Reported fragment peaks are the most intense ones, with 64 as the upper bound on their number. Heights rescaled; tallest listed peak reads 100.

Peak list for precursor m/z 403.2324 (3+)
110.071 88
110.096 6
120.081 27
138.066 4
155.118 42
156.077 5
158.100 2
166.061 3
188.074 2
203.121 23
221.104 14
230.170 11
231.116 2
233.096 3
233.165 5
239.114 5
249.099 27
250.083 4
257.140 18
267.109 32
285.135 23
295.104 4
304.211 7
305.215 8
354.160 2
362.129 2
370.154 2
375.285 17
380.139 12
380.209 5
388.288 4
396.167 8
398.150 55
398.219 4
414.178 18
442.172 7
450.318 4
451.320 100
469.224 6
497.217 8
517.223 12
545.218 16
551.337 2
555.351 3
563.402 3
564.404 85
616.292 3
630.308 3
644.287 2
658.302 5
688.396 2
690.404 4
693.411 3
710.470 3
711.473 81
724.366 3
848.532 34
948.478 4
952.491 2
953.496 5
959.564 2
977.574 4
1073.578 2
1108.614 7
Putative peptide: VMEHFIK[+304.2071]
Reliability: 99%
PTMs: a TMTpro tag on K7; Precursor mass error: -0.2 ppm; Share of listed intensity explained: 76%; Cleavages seen: 6 of 6; Protein: Endoplasmic reticulum chaperone BiP (Hspa5, P06761); Protein positions: 262-268; Taxon: Rattus norvegicus
Peak assignments: 110.071 Imm-H | 120.081 Imm-F | 203.121 a2 | 231.116 b2 | 239.114 int EH-CO | 249.099 int EH-H2O | 257.140 int HF-CO | 267.109 int EH | 285.135 int HF | 305.215 whole tag | 380.139 int MEH-H2O | 396.167 int EHF-H2O | 398.150 int MEH | 398.219 int HFI | 414.178 int EHF | 451.320 y1 | 469.224 a4 | 497.217 b4 | 545.218 int MEHF | 564.404 y2 | 616.292 a5 | 644.287 b5 | 711.473 y3 | 848.532 y4 | 959.564 y5-H2O | 977.574 y5 | 1108.614 y6

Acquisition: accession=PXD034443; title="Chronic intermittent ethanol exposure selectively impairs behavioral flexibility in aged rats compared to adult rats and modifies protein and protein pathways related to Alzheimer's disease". Species of origin: Rattus norvegicus. Experimental condition: material: hippocampus; time: young adult (8 weeks old at start); tmt mix: ethanol gavage and water gavage rats; fraction: 4. The protease used was trypsin. MS used: Q Exactive HF.